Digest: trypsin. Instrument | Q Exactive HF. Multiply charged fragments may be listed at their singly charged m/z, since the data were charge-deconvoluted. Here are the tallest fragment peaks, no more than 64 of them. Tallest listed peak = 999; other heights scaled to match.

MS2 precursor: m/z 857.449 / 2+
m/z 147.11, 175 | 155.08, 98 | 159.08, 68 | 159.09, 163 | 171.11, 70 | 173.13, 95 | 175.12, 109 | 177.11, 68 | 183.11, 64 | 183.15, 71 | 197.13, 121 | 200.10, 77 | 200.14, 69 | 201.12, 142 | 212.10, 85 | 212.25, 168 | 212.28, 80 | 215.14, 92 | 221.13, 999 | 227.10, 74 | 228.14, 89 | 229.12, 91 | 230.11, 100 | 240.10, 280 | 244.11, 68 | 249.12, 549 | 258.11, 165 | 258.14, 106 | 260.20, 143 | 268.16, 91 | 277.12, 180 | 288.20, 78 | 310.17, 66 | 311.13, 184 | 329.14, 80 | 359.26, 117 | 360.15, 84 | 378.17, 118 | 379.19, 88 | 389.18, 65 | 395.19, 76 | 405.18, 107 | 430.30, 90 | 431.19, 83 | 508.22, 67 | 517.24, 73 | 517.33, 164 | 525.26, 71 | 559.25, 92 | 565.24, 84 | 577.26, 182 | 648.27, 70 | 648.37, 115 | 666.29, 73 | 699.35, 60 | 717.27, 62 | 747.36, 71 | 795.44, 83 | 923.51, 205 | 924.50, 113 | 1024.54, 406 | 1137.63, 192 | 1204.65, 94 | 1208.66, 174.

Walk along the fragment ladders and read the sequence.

The precursor appears at m/z 857.449 with charge 2+; its neutral mass is 1712.883 Da.

y ions in order from the C-terminus, measured from water plus a proton (19.018):
y1 147.11: +128.09 = K
y2 260.20: +113.09 = L/I
y3 359.26: +99.06 = V
y4 430.30: +71.04 = A
y5 517.33: +87.03 = S
y6 648.37: +131.04 = M
y7 795.44: +147.07 = F
y(n) 923.51: +128.07 = perhaps Q, or A + G (order unknown)
y(n) 1024.54: +101.03 = T
y(n) 1137.63: +113.09 = L/I
y(n) 1208.66: +71.03 = A
MH+ - last y ion: 505.23 = a gap, left open

Stepping through the b ions from the N-terminus, beginning from a proton (1.007):
b2 249.12: +248.11 = perhaps F + T (order unknown)
b3 378.17: +129.05 = E
b5 577.26: +199.09 = perhaps A + Q (order unknown)

Across the two ladders, b 378.17 to the complement of y 1208.66: 128.07 = Q

Reading, N- to C-terminus: {248.11}EQALT{128.07}FMSAVLK (unresolved stretches are given as masses). Leu and Ile weigh the same, so both are written L.

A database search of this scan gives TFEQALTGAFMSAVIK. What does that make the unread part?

248.11 = TF (calculated 248.116)
128.07 = GA (calculated 128.059)
The whole peptide comes to 1712.881 Da, against 1712.883 measured.

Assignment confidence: near certain, 99%
Annotated peaks: y1 at 147.11, y2 at 260.20, y3 at 359.26, y4 at 430.30, y5 at 517.33, y6 at 648.37, y7 at 795.44, y9 at 923.51, y10 at 1024.54, y11 at 1137.63, y12 at 1208.66, b2 at 249.12, b3 at 378.17, b5 at 577.26, b3-H2O at 360.15, b5-H2O at 559.25, a2 at 221.13, internal-TG at 159.08, internal-AV at 171.11, internal-LT-H2O at 197.13, internal-QA at 200.10, internal-TGA-H2O at 212.10, internal-LT at 215.14, internal-TGA at 230.11, internal-EQ-H2O at 240.10, internal-EQ at 258.11, internal-SAV at 258.14, internal-FE at 277.12, internal-EQA-H2O at 311.13, internal-EQA at 329.14, internal-MSAV at 389.18, internal-FEQ at 405.18